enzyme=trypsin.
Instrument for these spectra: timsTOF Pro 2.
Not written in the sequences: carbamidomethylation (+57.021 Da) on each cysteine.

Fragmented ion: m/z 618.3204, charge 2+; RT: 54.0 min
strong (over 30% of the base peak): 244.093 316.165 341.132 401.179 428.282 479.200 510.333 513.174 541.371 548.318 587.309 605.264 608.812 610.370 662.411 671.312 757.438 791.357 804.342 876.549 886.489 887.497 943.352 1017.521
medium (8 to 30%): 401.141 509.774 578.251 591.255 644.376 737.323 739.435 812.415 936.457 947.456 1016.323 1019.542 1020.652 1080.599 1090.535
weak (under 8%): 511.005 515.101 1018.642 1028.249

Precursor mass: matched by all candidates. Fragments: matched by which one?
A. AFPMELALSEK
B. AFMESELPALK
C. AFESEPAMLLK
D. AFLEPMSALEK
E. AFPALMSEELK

(B)
Series b and y, matched ions: 2 for A, 6 for B, 1 for C, 1 for D and 2 for E.

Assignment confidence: 0.99
Fragment assignments:
428.282,y(4)
479.200,b(4)
541.371,y(5)
739.435,y(7)-H2O
757.438,y(7)
886.489,y(8)
1017.521,y(9)